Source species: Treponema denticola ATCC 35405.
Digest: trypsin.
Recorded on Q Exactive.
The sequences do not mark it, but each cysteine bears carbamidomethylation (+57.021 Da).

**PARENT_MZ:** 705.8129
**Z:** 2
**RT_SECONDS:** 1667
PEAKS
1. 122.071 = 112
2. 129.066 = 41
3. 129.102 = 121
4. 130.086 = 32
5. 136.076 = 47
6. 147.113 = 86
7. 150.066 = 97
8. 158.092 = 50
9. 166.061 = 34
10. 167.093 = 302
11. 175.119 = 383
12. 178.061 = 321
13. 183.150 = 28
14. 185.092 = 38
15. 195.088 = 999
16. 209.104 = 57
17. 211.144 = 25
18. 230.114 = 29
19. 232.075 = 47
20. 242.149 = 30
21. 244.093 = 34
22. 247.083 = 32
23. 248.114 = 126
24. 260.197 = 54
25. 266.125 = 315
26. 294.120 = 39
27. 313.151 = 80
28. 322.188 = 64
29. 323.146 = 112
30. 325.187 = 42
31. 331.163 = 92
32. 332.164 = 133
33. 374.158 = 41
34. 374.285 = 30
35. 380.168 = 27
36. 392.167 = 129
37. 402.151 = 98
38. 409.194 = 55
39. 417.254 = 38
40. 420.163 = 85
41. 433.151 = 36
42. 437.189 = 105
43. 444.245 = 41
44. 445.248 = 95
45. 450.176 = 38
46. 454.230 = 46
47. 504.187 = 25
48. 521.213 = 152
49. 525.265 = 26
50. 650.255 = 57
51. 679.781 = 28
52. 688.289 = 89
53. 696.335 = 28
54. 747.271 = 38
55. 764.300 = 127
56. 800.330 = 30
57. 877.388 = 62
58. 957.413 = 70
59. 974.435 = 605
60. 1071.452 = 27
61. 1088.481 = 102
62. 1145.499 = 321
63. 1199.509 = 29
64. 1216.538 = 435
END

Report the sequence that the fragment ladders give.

Precursor m/z 705.8129 at 2+ works out to 1409.611 Da neutral mass.

y-ion ladder, read starting at the C-terminus, from H2O plus a proton (19.018):
y1 175.119: +156.101 = R
y3 450.176: +275.057 = maybe C(+57.02) + D; order not shown
y4 521.213: +71.037 = A
y5 650.255: +129.042 = E
y6 764.300: +114.045 = N
y7 877.388: +113.088 = L/I
y8 974.435: +97.047 = P
y9 1088.481: +114.046 = N
y10 1145.499: +57.018 = G
y11 1216.538: +71.039 = A
Whole peptide (MH+) minus the last y ion: 194.08 = maybe G + H; order not shown

Starting from a proton (1.007), the b series reads from the N-terminus:
b2 195.088: +194.081 = maybe G + H; order not shown
b3 266.125: +71.037 = A
b4 323.146: +57.021 = G
b5 437.189: +114.043 = N

That gives <194.081>AGNPLNEA<275.057>R; these steps do not settle the rest. Leu and Ile weigh the same, so both are written L.

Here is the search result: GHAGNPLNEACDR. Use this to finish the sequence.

Gap 194.081 -> GH (194.080)
Gap 275.057 -> C(cam)D (275.058)
Peptide mass: 1409.611 Da (calculated).

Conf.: 99%
Ions assigned: 129.066 [AG internal] | 158.092 [y1-NH3] | 167.093 [a2] | 175.119 [y1] | 183.150 [PL-CO internal] | 195.088 [b2] | 209.104 [HA internal] | 211.144 [PL internal] | 232.075 [AC internal] | 244.093 [NE internal] | 248.114 [b3-H2O] | 266.125 [b3] | 323.146 [b4] | 325.187 [NPL internal] | 380.168 [HAGN internal] | 409.194 [a5] | 420.163 [b5-NH3] | 433.151 [y3-NH3] | 437.189 [b5] | 450.176 [y3] | 454.230 [PLNE internal] | 504.187 [y4-NH3] | 521.213 [y4] | 525.265 [PLNEA internal] | 650.255 [y5] | 747.271 [y6-NH3] | 764.300 [y6] | 877.388 [y7] | 957.413 [y8-NH3] | 974.435 [y8] | 1071.452 [y9-NH3] | 1088.481 [y9] | 1145.499 [y10] | 1199.509 [y11-NH3] | 1216.538 [y11]